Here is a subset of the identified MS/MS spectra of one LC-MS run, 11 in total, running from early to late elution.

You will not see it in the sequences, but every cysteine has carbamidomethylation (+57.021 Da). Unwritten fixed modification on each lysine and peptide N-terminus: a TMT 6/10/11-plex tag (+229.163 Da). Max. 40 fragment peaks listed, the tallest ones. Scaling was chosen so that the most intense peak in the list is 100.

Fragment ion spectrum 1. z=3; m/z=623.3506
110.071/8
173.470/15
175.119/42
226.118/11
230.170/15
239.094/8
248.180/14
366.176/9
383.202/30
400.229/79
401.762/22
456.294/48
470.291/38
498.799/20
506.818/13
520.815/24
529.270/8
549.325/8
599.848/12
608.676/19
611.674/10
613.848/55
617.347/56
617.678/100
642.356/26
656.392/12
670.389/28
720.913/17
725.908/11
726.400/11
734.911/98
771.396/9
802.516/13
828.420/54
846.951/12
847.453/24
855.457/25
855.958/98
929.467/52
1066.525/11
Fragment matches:
mz,ion
175.119,y1
400.229,y3
529.270,y4
642.356,y5
771.396,y6
828.420,y7
929.467,y8
1066.525,y9
802.516,b3
401.762,b3(2+)
470.291,b4(2+)
520.815,b5(2+)
549.325,b6(2+)
613.848,b7(2+)
670.389,b8(2+)
734.911,b9(2+)
383.202,y3-NH3
725.908,b9-H2O(2+)
726.400,b9-NH3(2+)
617.347,parent-H2O(3+)
617.678,parent-NH3(3+)
226.118,internal PQ
110.071,H immonium
230.170,intact tag
Matches:
#1 KTNHTGELEPQR (prob. 0.99)
Monoisotopic mass: 1867.0318 Da
Backbone bonds with an ion: 8 of 11
Stretches of unproven order: K1-N3, P10-Q11

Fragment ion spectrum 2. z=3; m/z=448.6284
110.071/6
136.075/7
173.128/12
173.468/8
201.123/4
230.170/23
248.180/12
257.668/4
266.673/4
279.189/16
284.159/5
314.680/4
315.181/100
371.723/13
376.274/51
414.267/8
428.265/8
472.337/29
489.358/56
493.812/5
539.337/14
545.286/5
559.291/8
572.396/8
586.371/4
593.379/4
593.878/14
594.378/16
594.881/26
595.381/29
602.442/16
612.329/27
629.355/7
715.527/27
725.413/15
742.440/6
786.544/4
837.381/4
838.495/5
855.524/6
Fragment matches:
mz,ion
376.274,y1
489.358,y2
602.442,y3
715.527,y4
257.668,b2(2+)
629.355,b3
315.181,b3(2+)
742.440,b4
371.723,b4(2+)
855.524,b5
428.265,b5(2+)
612.329,b3-NH3
725.413,b4-NH3
838.495,b5-NH3
230.170,intact tag
Matches:
#1 RQDLILK (prob. 0.99)
Monoisotopic mass: 1342.8702 Da
Backbone bonds with an ion: 5 of 6
Stretches of unproven order: R1-Q2

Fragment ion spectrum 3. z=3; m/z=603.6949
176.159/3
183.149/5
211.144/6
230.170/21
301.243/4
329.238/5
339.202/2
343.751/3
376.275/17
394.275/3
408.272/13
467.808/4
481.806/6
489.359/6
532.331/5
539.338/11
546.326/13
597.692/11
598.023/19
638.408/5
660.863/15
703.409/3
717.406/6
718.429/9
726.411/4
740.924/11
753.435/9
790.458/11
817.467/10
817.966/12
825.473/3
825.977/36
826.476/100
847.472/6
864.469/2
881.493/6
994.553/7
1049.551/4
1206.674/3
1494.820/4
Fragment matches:
mz,ion
376.275,y1
489.359,y2
718.429,y4
847.472,y5
740.924,y8(2+)
329.238,b1
343.751,b2(2+)
408.272,b3(2+)
481.806,b4(2+)
546.326,b5(2+)
1206.674,b6
660.863,b7(2+)
717.406,b8(2+)
301.243,a1
597.692,parent-H2O(3+)
598.023,parent-NH3(3+)
230.170,intact tag
Matches:
#1 VKEFEDNLK (prob. 0.99)
Monoisotopic mass: 1808.0652 Da
Backbone bonds with an ion: 8 of 8
Stretches of unproven order: none

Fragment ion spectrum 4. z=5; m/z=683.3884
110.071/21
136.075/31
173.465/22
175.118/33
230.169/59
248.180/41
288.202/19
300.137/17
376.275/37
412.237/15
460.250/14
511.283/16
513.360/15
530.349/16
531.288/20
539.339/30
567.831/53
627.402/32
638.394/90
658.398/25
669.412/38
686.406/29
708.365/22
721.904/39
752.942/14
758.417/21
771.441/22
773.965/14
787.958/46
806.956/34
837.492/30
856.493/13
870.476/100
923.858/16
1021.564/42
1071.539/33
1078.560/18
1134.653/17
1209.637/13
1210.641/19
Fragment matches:
mz,ion
175.118,y1
460.250,y4
531.288,y5
758.417,y8
1071.539,y11
870.476,y15(2+)
513.360,b3
627.402,b4
638.394,b7(2+)
787.958,b10(2+)
837.492,b11(2+)
923.858,b20(3+)
300.137,internal PMA
669.412,internal PVKD
136.075,Y immonium
230.169,intact tag
Matches:
#1 IGINYQKPMAVPVKDPSEGGLAAVDR (prob. 0.90)
Monoisotopic mass: 3411.9157 Da
Backbone bonds with an ion: 11 of 25
Stretches of unproven order: I1-I3, Y5-K7, P8-A10, P12-D15, P16-E18, A23-D25

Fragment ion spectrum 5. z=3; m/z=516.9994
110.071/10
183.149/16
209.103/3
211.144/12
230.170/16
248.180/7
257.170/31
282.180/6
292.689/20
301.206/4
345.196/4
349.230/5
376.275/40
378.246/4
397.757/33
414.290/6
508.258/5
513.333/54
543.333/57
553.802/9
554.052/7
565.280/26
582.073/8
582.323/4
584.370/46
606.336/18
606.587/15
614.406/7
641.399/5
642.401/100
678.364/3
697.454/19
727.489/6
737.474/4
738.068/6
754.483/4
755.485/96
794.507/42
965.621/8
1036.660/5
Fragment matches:
mz,ion
376.275,y1
513.333,y2
257.170,y2(2+)
584.370,y3
292.689,y3(2+)
697.454,y4
349.230,y4(2+)
794.507,y5
397.757,y5(2+)
301.206,b1
414.290,b2
543.333,b3
642.401,b4
755.485,b5
965.621,b7
1036.660,b8
737.474,b5-H2O
614.406,a4
727.489,a5
183.149,internal LP-CO
209.103,internal AH
211.144,internal LP
282.180,internal PLA
110.071,H immonium
230.170,intact tag
Matches:
#1 ALEVLPLAHK (prob. 0.99)
Monoisotopic mass: 1547.9805 Da
Backbone bonds with an ion: 9 of 9
Stretches of unproven order: none

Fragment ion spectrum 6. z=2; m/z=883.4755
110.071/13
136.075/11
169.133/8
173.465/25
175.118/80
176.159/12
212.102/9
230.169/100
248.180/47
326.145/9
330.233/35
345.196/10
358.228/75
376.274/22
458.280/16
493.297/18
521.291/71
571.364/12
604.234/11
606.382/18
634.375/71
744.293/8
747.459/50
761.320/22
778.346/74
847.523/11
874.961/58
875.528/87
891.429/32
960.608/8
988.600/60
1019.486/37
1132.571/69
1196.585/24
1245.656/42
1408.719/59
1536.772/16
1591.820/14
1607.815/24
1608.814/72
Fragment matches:
mz,ion
175.118,y1
778.346,y6
891.429,y7
1019.486,y8
1132.571,y9
1245.656,y10
1408.719,y11
358.228,b1
521.291,b2
634.375,b3
747.459,b4
988.600,b6
1591.820,b11
761.320,y6-NH3
330.233,a1
493.297,a2
606.382,a3
960.608,a6
874.961,parent-NH3(2+)
212.102,internal PN
326.145,internal PNN
604.234,internal PNNYD
136.075,Y immonium
230.169,intact tag
Matches:
#1 QYILQLPNNYDR (prob. 0.99)
Monoisotopic mass: 1764.9362 Da
Backbone bonds with an ion: 7 of 11
Stretches of unproven order: P7-D11

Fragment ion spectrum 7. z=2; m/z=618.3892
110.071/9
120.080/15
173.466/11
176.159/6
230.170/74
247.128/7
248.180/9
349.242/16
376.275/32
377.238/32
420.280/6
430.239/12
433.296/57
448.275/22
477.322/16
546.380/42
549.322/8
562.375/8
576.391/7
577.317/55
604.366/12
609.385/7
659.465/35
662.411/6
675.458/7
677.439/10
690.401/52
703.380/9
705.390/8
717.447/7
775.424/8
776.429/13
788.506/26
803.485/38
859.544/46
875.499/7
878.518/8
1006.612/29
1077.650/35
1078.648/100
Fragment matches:
mz,ion
376.275,y1
433.296,y2
546.380,y3
659.465,y4
788.506,y5
859.544,y6
377.238,b1
448.275,b2
577.317,b3
690.401,b4
803.485,b5
349.242,a1
420.280,a2
549.322,a3
662.411,a4
609.385,parent-H2O(2+)
120.080,F immonium
230.170,intact tag
Matches:
#1 FAELIGK (prob. 0.99)
Monoisotopic mass: 1234.7691 Da
Backbone bonds with an ion: 6 of 6
Stretches of unproven order: none

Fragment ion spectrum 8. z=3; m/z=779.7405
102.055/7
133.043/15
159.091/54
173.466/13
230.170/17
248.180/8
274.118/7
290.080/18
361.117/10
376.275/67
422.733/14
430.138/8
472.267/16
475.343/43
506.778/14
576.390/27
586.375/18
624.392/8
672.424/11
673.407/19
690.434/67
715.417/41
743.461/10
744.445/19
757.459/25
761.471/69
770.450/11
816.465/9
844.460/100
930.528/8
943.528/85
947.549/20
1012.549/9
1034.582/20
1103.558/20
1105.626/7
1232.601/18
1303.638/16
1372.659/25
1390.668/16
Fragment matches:
mz,ion
376.275,y1
475.343,y2
576.390,y3
690.434,y4
761.471,y5
947.549,y6
1034.582,y7
1105.626,y8
586.375,b4
715.417,b5
844.460,b6
943.528,b7
1103.558,b8
1232.601,b9
1303.638,b10
1390.668,b11
672.424,y4-H2O
673.407,y4-NH3
743.461,y5-H2O
744.445,y5-NH3
930.528,y6-NH3
1372.659,b11-H2O
816.465,a6
274.118,internal SW
290.080,internal CE
361.117,internal CEA
102.055,E immonium
133.043,C(cam) immonium
159.091,W immonium
230.170,intact tag
Matches:
#1 GVSLEEVCEASWANTVK (prob. 0.99)
Monoisotopic mass: 2336.2088 Da
Backbone bonds with an ion: 13 of 16
Stretches of unproven order: G1-L4

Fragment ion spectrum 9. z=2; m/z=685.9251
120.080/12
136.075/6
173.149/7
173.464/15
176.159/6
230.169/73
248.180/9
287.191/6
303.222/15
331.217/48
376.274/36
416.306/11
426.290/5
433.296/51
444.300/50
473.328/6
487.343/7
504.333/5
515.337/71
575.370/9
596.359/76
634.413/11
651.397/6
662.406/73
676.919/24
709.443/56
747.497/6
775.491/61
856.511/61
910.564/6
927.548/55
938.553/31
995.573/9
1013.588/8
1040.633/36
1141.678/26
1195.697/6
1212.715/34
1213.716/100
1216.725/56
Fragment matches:
mz,ion
376.274,y1
433.296,y2
596.359,y3
709.443,y4
856.511,y5
927.548,y6
1040.633,y7
331.217,b1
444.300,b2
515.337,b3
662.406,b4
775.491,b5
938.553,b6
995.573,b7
426.290,b2-H2O
303.222,a1
416.306,a2
487.343,a3
634.413,a4
747.497,a5
910.564,a6
676.919,parent-H2O(2+)
120.080,F immonium
136.075,Y immonium
230.169,intact tag
Matches:
#1 TLAFLYGK (prob. 0.99)
Monoisotopic mass: 1369.8375 Da
Backbone bonds with an ion: 7 of 7
Stretches of unproven order: none

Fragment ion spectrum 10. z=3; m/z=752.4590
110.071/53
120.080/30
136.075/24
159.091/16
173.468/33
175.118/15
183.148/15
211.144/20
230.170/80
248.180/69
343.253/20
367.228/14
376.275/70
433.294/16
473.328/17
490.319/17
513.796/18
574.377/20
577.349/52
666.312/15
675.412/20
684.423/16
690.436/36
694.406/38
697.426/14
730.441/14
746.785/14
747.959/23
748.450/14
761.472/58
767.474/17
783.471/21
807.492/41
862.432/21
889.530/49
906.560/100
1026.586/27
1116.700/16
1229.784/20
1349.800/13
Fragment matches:
mz,ion
376.275,y1
490.319,y2
577.349,y3
690.436,y4
761.472,y5
889.530,y6
1026.586,y7
513.796,y7(2+)
1349.800,y10
675.412,y10(2+)
367.228,b1
694.406,b4
807.492,b5
906.560,b6
1116.700,b8
1229.784,b9
747.959,b11(2+)
783.471,b12(2+)
746.785,parent-NH3(3+)
183.148,internal PI-CO
211.144,internal PI
110.071,H immonium
230.170,intact tag
Matches:
#1 HVLDLVPILHQAISNK (prob. 0.99)
Monoisotopic mass: 2254.3567 Da
Backbone bonds with an ion: 12 of 15
Stretches of unproven order: V2-D4, P7-I8

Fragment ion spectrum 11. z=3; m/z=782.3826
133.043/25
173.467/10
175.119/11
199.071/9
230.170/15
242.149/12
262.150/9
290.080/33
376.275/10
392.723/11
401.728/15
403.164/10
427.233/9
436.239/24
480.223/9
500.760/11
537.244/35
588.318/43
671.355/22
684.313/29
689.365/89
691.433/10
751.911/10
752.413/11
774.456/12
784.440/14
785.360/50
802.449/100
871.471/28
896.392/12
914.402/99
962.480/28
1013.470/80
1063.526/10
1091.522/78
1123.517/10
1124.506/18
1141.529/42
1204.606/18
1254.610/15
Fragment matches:
mz,ion
175.119,y1
262.150,y2
480.223,y4
537.244,y5
684.313,y6
785.360,y7
914.402,y8
1013.470,y9
1141.529,y10
1254.610,y11
588.318,b4
689.365,b5
802.449,b6
962.480,b7
1091.522,b8
1204.606,b9
896.392,y8-H2O
1123.517,y10-H2O
1124.506,y10-NH3
671.355,b5-H2O
784.440,b6-H2O
774.456,a6
1063.526,a8
242.149,internal LQ
290.080,internal CE
403.164,internal LCE
133.043,C(cam) immonium
230.170,intact tag
Matches:
#1 AATDTLCELQVETFGSMSR (prob. 0.99)
Monoisotopic mass: 2344.1242 Da
Backbone bonds with an ion: 14 of 18
Stretches of unproven order: A1-D4, S16-M17

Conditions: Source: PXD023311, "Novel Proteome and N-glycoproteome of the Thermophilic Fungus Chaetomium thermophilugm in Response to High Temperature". The sample was prepared from Thermochaetoides thermophila. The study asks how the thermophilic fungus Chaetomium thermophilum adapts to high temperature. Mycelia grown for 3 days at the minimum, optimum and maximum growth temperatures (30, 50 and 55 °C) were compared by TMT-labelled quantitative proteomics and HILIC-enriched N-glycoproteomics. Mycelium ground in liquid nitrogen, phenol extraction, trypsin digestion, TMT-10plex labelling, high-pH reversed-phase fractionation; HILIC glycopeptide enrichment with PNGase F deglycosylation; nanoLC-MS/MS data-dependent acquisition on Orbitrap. Sample details: strain: CGMCC 3.17990; material: mycelium; medium: CCM medium; time: 3 days growth; temperature: 30, 50 and 55 °C mixed in one TMT set; fraction: 17. Cleaved with trypsin. Precursors were fragmented using HCD; instrument: Q Exactive Plus.